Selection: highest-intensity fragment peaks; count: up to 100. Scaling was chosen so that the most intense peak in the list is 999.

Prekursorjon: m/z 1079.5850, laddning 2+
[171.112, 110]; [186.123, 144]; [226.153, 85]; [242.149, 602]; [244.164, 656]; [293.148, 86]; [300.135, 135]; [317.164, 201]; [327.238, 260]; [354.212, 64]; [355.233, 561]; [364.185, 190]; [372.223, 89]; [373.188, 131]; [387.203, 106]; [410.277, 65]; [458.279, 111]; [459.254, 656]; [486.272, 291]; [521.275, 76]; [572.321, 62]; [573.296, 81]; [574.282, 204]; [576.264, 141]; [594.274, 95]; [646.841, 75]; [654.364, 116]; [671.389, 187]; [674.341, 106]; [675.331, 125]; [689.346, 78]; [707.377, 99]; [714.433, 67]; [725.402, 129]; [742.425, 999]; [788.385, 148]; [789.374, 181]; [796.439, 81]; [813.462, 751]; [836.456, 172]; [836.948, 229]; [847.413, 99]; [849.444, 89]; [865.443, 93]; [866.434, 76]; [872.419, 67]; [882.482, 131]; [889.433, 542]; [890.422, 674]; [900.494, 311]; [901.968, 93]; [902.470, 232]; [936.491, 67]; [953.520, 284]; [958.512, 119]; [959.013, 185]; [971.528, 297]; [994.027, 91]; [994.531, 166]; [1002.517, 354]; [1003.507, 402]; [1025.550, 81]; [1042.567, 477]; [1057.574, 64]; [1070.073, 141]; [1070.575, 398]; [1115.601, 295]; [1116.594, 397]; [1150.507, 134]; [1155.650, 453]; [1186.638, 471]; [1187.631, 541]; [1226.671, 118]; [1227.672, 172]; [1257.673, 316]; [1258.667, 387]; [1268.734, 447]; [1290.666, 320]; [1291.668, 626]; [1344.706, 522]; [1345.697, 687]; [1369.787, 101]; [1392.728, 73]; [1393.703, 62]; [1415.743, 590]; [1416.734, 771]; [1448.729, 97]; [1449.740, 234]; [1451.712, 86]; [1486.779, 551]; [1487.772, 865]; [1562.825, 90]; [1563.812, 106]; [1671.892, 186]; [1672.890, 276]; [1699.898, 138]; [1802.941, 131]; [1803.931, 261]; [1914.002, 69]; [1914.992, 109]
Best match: AVAIMK[+58.0055]AASAALITNTNSQPK, fair
Ion assignments:
171.11  b2
226.15  y2-H2O
242.15  b3
244.16  y2
327.24  a4
354.21  y3-H2O
355.23  b4
372.22  y3
458.28  a5
459.25  y4
486.27  b5
573.30  y5
654.36  b6-H2O
674.34  y6
725.40  b7-H2O
788.39  y7
796.44  b8-H2O
836.95  y16^2+
889.43  y8
902.47  y17^2+
959.01  y18^2+
994.53  y19^2+
1002.52  y9
1025.55  b11-H2O
1070.58  prec-H2O^2+
1115.60  y10
1186.64  y11
1187.63  y11 iso1
1257.67  y12
1258.67  y12 iso1
1344.71  y13
1345.70  y13 iso1
1415.74  y14
1416.73  y14 iso1
1486.78  y15
1487.77  y15 iso1
1671.89  a17
1672.89  y16
1699.90  b17
1803.93  y17
1914.99  b19

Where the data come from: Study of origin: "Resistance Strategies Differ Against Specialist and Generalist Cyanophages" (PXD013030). Recorded for this sample: organism: Synechococcus; treatment: cyanophage infection. Digestion protease: trypsin. Instrument = Q Exactive; fragmentation = HCD.